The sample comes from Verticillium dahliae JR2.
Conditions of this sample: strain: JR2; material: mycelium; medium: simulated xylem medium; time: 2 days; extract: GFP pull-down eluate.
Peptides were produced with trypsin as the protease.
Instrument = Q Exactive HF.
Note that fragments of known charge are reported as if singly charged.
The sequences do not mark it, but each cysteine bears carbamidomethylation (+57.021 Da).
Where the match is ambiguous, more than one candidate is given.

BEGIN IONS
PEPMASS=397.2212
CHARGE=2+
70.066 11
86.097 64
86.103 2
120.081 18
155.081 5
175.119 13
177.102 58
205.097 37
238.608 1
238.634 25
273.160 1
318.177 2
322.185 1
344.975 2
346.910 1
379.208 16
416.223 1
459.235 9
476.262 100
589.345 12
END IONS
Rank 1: GFLPGFR, probability 0.99
Modifications: none | Formula: C39H56N10O8 | Intensity explained: 98% | Order taken from the database: G1-F2
Labelled peaks: y(4) 476.262, immonium L/I 86.097, a(2) 177.102, b(2) 205.097, y(4)(2+) 238.634, immonium F 120.081, y(3) 379.208, y(1) 175.119, y(5) 589.345, immonium P 70.066, y(4)-NH3 459.235, int. PG 155.081, b(3) 318.177, y(2) 322.185